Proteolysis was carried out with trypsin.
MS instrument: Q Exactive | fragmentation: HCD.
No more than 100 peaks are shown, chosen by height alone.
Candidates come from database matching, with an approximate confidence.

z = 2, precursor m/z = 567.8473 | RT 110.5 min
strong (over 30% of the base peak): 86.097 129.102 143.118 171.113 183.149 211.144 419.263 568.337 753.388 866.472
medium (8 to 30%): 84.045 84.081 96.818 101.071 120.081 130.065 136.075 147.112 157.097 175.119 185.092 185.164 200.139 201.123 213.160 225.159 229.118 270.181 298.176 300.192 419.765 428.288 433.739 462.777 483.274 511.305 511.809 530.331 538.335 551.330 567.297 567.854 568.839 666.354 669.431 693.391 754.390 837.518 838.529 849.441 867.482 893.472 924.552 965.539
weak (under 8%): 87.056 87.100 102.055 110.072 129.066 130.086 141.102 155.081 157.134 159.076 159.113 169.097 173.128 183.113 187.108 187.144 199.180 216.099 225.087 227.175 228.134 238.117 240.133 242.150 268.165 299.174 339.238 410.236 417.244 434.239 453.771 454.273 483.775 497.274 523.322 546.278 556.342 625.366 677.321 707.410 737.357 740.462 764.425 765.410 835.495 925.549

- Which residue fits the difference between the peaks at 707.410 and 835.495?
  The separation is 128.085, consistent with lysine (K) at residue mass 128.095.

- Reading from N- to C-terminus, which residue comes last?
  Alanine, A.

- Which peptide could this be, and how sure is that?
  {"LPSPALQKPLA": "99%"}

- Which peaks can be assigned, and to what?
  300.19 -> y3, 428.29 -> y4, 556.34 -> y5, 669.43 -> y6, 740.46 -> y7, 837.52 -> y8, 419.26 -> y8^2+, 924.55 -> y9, 462.78 -> y9^2+, 511.31 -> y10^2+, 211.14 -> b2, 298.18 -> b3, 707.41 -> b7, 835.50 -> b8, 523.32 -> b10^2+, 453.77 -> y9-H2O^2+, 183.15 -> a2, 270.18 -> a3, 339.24 -> int. KPL, 538.34 -> int. PALQK, 84.05 -> imm Q-NH3, 84.08 -> imm K-NH3, 86.10 -> imm L/I, 101.07 -> imm Q, 87.10 -> imm L/I isotope, 419.77 -> y8^2+ isotope, 454.27 -> y9-H2O^2+ isotope, 511.81 -> y10^2+ isotope, 925.55 -> y9 isotope

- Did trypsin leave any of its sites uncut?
  There are none.

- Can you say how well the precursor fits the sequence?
  The computed m/z is 567.8477; the error is therefore -0.7 ppm.